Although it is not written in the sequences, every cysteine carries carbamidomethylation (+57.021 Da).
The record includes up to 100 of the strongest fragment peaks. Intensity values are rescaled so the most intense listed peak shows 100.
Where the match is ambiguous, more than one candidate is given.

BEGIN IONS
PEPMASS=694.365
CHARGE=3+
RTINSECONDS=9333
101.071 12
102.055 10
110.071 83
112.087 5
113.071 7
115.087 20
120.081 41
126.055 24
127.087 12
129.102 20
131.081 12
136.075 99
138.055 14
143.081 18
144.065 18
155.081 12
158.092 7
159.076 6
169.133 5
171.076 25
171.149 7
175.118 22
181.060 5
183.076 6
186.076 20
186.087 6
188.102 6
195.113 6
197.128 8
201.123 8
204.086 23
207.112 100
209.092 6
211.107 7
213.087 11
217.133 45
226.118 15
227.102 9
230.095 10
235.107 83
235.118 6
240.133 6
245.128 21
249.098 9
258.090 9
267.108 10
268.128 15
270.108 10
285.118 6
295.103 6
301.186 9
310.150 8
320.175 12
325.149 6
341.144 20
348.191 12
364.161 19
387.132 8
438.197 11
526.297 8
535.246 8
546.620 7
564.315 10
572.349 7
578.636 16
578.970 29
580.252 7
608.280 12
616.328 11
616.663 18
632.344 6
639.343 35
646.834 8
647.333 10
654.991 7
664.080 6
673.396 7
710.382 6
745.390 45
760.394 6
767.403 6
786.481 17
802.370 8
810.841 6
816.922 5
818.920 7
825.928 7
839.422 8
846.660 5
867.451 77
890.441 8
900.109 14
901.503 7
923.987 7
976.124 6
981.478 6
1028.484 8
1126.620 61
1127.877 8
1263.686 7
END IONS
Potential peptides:
1) AYLPFPEHPQDLTVNAIR (confidence 0.99)
Theoretical neutral mass: 2080.0742 Da; Backbone bonds with an ion: 11 of 17; Residues the ladder does not order: A1-Y2, P6-E7, P9-Q10, V14-I17
Annotated peaks:
a2 207.11
imm(Y) 136.08
b2 235.11
imm(H) 110.07
y15(2+) 867.45
y10 1126.62
y13(2+) 745.39
PF-CO internal 217.13
imm(F) 120.08
y15(3+) iso1 578.97
y1 175.12
PF internal 245.13
PQD internal 341.14
PEH internal 364.16
y16(3+) iso1 616.66
y7 786.48
y15(3+) 578.64
PQ internal 226.12
PFPEH internal 608.28
imm(Q) 101.07
b3 348.19
y16(3+) 616.33
imm(E) 102.06
EH internal 267.11
PE internal 227.10
EH-H2O internal 249.10
TV internal 201.12
y5 572.35
y14(2+) 818.92
y6 673.40
y11 1263.69
y1-NH3 158.09
y16(2+) 923.99
y8 901.50
y11(2+) 632.34
NA internal 186.09
HP internal 235.12
PE-H2O internal 209.09
imm(R-NH3) 112.09

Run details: The sample under study is from Brugia malayi. Sample details: material: whole worms; time: adult male; treatment: PNGase F deglycosylation in 18O water; extract: total tryptic peptides (no enrichment). Peptides were generated by digestion with trypsin. Tandem mass spectra were obtained on Q Exactive.